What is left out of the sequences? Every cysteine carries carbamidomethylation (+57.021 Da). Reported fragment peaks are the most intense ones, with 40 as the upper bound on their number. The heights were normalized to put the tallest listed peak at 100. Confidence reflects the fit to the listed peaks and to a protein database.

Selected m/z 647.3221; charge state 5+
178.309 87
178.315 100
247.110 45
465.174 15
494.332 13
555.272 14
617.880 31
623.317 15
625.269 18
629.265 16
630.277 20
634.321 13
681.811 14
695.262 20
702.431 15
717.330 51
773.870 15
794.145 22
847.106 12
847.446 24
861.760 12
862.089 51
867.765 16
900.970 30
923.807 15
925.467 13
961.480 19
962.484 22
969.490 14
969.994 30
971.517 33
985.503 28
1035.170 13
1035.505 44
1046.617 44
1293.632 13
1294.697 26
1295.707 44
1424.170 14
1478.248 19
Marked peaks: 862.089 b24^3 | 717.330 c13^2 | 1035.505 c28^3+i | 900.970 z16^2 | 985.503 z27^3 | 847.446 z23^3+i | 695.262 c6 | 625.269 c11^2 | 867.765 c24^3 | 923.807 z25^3 | 773.870 c14^2 | 465.174 c4 | 1424.170 c26^2 | 681.811 c12^2 | 1035.170 c28^3 | 634.321 z5+1 | 847.106 z23^3
Ranking:
* DM(+15.99)QGTEEEKAPLALFGHTLVASLEDMKQK, probability 0.90
Elemental formula: C139H226N36O48S2
Calculated monoisotopic mass: 3231.5792 Da
Intensity explained: 37%
Backbone bonds with an ion: 10 of 28
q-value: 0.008
Measured neutral mass: 3231.574 Da
Residues the ladder does not order: D1-M2, Q3-G4, T5-E6, E7-P11, F15-E24, D25-M26, K27-Q28

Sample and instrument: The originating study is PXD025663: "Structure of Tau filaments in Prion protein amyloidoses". Taxonomy: Homo sapiens. Sample details: material: frontal cortex; clinical group: Alzheimer disease; extract: sarkosyl-insoluble Tau fraction. Cleavage enzyme: trypsin. Run on Orbitrap Fusion Lumos, fragmented with EThcD.